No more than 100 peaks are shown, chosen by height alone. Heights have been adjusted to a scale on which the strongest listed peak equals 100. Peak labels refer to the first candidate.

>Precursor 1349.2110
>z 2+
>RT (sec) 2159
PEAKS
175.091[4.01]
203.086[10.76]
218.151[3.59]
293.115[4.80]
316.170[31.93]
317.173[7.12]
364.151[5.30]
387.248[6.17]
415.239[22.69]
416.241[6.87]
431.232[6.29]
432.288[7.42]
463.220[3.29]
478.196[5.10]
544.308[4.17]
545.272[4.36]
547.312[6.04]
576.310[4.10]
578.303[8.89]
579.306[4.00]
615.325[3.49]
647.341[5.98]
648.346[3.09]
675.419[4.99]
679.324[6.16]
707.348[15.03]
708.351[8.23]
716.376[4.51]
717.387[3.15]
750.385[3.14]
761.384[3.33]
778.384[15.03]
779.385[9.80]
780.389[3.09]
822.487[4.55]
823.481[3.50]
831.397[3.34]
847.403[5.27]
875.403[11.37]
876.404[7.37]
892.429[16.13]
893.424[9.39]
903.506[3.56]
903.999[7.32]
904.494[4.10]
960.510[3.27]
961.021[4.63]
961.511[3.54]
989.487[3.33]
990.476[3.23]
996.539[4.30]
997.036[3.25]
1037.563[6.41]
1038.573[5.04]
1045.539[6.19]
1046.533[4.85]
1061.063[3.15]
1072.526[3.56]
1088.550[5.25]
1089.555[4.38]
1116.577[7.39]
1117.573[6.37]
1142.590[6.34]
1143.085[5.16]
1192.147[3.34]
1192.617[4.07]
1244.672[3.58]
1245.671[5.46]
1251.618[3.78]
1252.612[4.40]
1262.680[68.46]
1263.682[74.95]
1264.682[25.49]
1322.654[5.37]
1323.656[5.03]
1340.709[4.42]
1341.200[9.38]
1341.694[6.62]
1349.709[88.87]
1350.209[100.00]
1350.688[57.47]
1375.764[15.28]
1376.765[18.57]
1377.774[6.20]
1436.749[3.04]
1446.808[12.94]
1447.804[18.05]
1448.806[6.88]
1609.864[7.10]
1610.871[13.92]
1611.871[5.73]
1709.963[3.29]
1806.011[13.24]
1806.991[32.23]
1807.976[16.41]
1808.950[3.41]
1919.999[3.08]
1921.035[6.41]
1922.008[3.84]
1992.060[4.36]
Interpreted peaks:
m/z 218.151: y2 +AK
m/z 432.288: y4 +TL
m/z 547.312: y5 +D
m/z 1037.563: y10
m/z 1262.680: y12 +PQ
m/z 1375.764: y13 +L
m/z 1446.808: y14 +A
m/z 1609.864: y15 +Y
m/z 903.506: y17²⁺ +PV
m/z 960.510: y18²⁺ +N
m/z 203.086: b2 +AM
m/z 316.170: b3 +L
m/z 415.239: b4 +V
m/z 578.303: b5 +Y
m/z 707.348: b6 +E
m/z 778.384: b7 +A
m/z 892.429: b8 +N
m/z 989.487: b9 +P
m/z 1088.550: b10 +V
m/z 1251.618: b11 +Y
m/z 1322.654: b12 +A
m/z 1244.672: y12-H2O
m/z 875.403: b8-NH3
m/z 175.091: a2
m/z 750.385: a7
m/z 1340.709: precursor-NH3²⁺
m/z 293.115: int(YE)
m/z 364.151: int(YEA)
m/z 431.232: int(PVYA)
m/z 463.220: int(VYEA)
m/z 478.196: int(YEAN)
m/z 317.173: b3 iso1
m/z 416.241: b4 iso1
m/z 579.306: b5 iso1
m/z 708.351: b6 iso1
m/z 779.385: b7 iso1
m/z 780.389: b7 iso2
m/z 876.404: b8-NH3 iso1
m/z 893.424: b8 iso1
m/z 1038.573: y10 iso1
m/z 1089.555: b10 iso1
m/z 1245.671: y12-H2O iso1
m/z 1252.612: b11 iso1
m/z 1263.682: y12 iso1
m/z 1264.682: y12 iso2
m/z 1323.656: b12 iso1
m/z 1341.200: precursor-NH3²⁺ iso1
m/z 1341.694: precursor-NH3²⁺ iso2
m/z 1376.765: y13 iso1
m/z 1377.774: y13 iso2
m/z 1447.804: y14 iso1
m/z 1448.806: y14 iso2
Peptide candidates:
1) AMLVYEANPVYALPQGSAFKDTLAK [0.99]
Monoisotopic mass: 2696.3884 Da; Error: +7.1 ppm; Explained intensity: 53%; Backbone bonds with an ion: 16 of 24; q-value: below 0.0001; From protein: Menaquinone reductase, molybdopterin-binding-like subunit (qrcB, Q72E84); Location: 404-428; Order not shown by the fragments: A1-M2, P14-Q15, G16-K20, T22-L23, A24-K25

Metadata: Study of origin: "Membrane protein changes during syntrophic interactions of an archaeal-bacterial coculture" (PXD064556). Organisms in this study: Nitratidesulfovibrio vulgaris str. Hildenborough and Methanococcus maripaludis S2. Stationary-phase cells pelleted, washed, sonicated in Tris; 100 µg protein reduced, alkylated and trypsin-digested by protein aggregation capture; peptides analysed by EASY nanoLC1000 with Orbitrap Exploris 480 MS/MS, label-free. Sample details: material: whole cells; medium: CCMA medium, anaerobic, 37 °C; time: stationary phase. Enzyme used for proteolysis: trypsin. Data were collected with HCD fragmentation on Orbitrap Exploris 480.